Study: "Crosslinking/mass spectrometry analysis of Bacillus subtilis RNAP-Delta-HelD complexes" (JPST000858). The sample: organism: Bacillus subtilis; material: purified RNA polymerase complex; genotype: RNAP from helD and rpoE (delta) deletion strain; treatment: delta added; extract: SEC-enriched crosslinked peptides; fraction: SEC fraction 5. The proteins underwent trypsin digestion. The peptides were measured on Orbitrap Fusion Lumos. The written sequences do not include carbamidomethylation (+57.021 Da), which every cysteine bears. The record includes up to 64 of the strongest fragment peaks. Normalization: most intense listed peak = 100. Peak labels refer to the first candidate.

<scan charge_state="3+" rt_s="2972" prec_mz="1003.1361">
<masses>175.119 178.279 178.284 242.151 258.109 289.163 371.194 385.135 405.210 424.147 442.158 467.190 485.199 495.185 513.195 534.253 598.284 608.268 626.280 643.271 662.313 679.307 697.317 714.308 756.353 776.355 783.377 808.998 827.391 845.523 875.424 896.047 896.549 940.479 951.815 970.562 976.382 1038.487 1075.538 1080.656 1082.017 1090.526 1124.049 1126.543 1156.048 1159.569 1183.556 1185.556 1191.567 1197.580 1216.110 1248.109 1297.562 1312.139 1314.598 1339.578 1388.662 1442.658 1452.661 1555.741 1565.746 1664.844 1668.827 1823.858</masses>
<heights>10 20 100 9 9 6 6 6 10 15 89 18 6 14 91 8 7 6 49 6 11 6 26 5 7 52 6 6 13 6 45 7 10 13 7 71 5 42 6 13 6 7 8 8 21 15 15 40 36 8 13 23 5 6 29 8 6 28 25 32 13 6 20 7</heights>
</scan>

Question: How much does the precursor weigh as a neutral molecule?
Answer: With 1.00728 as the proton mass, (m/z − 1.00728) × 3 = 3006.386 Da.

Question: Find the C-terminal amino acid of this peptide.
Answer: Arginine [R].

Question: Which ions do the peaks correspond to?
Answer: 175.12 -> y1 +R; 405.21 -> y3 +TE; 534.25 -> y4 +E; 662.31 -> y5 +Q; 776.36 -> y6 +N; 875.42 -> y7 +V; 1038.49 -> y8 +Y; 1185.56 -> y9 +F; 1314.60 -> y10 +E; 1442.66 -> y11 +Q; 1555.74 -> y12 +L; 1668.83 -> y13 +I; 1090.53 -> y18++; 1156.05 -> y19++ +M; 1191.57 -> y20++ +A; 1248.11 -> y21++ +L; 1312.14 -> y23++ +GA; 385.14 -> b4; 442.16 -> b5 +G; 513.20 -> b6 +A; 626.28 -> b7 +L; 697.32 -> b8 +A; 1339.58 -> b14; 1452.66 -> b15 +I; 1565.75 -> b16 +L; 783.38 -> b16++; 1297.56 -> y10-NH3; 1082.02 -> y18-NH3++; 1124.05 -> y19-CH4SO++; 1159.57 -> y20-CH4SO++; 1216.11 -> y21-CH4SO++; 424.15 -> b5-H2O; 495.19 -> b6-H2O; 608.27 -> b7-H2O; 679.31 -> b8-H2O; 1388.66 -> b15-CH4SO; 485.20 -> a6; 598.28 -> a7; 242.15 -> internal-LQ; 258.11 -> internal-QE; 371.19 -> internal-LQE

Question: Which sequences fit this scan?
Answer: [Gln->pyro-Glu]-QGTDGALAMAM[Oxidation]GHVILQEFYVNQETER (0.95)

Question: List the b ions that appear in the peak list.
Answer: b4, b5, b6, b7, b8, b14, b15 and b16.

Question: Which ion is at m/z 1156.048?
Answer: The signal at m/z 1156.048 is annotated y19++: the last 19 residues (MAMGHVILQEFYVNQETER), charge 2+.

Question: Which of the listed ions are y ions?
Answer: y1, y3, y4, y5, y6, y7, y8, y9, y10, y11, y12, y13, y18, y19, y20, y21 and y23.